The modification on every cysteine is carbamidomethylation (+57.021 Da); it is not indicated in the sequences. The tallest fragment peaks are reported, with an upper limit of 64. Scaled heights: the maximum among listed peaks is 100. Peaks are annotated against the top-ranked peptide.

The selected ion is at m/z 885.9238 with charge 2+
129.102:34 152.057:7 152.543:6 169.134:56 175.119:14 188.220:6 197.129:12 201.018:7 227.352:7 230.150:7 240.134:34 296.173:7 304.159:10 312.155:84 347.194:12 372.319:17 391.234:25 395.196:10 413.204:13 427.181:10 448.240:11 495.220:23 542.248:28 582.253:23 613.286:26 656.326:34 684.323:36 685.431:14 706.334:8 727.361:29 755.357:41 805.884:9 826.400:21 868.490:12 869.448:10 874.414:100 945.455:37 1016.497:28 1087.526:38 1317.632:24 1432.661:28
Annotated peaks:
347.194,y3+ +KAE
448.240,y4+ +T
706.334,y6+ +EE
874.414,y8+ +PA
945.455,y9+ +A
1016.497,y10+ +A
1087.526,y11+ +A
1317.632,y13+ +TE
1432.661,y14+ +D
240.134,b3+ +AAP
684.323,b7+
755.357,b8+ +A
826.400,b9+ +A
805.884,y16-H2O++
656.326,a7+
727.361,a8+
169.134,internal PV-CO
197.129,internal PV
230.150,internal TK
312.155,internal PVD
413.204,internal PVDT
427.181,internal PAEE
542.248,internal PVDTE
613.286,internal PVDTEA
Peptide: AAPVDTEAAAPAEETKAE
P(correct): 99%
Calculated mass: 1769.8319 Da | Mass error: +0.6 ppm | Share of listed intensity explained: 76% | Protein match: Large ribosomal subunit protein bL17 (rplQ, Q1D747) | Organism: Myxococcus xanthus | Measured neutral mass: 1769.833 Da | Residues the ladder does not order: A1-P3, T6-E7, P11-A12, K16-E18

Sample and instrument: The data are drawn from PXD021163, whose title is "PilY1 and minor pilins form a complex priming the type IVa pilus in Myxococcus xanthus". Organism of origin: Myxococcus xanthus DK 1622. Recorded for this sample: strain: DK1622 derivative. The digesting enzyme was trypsin. The instrument used was Q Exactive.